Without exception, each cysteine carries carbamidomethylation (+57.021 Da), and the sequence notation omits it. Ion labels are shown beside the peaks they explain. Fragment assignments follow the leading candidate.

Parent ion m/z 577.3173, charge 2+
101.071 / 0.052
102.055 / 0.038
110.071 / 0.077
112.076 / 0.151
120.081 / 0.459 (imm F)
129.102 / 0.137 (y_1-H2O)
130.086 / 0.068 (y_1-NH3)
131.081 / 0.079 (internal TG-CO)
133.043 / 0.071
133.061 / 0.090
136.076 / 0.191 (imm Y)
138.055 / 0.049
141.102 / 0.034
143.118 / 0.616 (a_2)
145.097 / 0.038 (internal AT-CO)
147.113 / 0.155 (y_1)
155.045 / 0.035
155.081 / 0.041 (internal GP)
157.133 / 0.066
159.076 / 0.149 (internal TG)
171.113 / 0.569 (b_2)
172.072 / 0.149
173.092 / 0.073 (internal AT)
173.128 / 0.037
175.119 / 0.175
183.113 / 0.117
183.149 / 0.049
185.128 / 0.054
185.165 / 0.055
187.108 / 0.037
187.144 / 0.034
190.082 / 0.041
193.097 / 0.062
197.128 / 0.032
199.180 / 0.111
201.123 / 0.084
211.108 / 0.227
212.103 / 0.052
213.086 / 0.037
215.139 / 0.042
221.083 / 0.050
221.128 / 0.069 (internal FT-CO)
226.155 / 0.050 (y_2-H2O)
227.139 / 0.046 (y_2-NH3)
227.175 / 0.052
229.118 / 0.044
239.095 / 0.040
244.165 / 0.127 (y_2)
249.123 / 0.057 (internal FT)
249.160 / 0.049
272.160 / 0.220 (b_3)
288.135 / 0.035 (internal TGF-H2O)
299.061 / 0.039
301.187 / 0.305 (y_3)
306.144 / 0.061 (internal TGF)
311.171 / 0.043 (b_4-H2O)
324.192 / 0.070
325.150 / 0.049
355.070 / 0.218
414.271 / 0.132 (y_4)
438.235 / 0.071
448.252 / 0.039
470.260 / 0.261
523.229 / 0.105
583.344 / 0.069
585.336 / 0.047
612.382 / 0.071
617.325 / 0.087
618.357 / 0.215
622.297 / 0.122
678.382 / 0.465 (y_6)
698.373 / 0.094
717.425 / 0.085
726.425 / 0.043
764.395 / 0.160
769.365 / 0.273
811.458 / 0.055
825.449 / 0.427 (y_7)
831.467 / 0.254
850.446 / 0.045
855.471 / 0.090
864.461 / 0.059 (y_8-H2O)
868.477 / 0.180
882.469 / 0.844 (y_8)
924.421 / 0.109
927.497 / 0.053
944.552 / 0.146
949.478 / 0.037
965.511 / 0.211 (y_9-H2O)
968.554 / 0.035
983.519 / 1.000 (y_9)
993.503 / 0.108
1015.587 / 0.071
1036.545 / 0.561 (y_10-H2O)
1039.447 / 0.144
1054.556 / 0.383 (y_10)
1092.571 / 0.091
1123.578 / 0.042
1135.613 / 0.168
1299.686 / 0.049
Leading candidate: VATGFTYLGPK
Probability correct: 99%
Modified residues: none
Explained intensity: 56%
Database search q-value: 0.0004

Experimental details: The sample under study is from Nicotiana benthamiana. The proteins were cleaved with trypsin. Where isotope peaks gave a fragment's charge, it was converted to its singly charged m/z.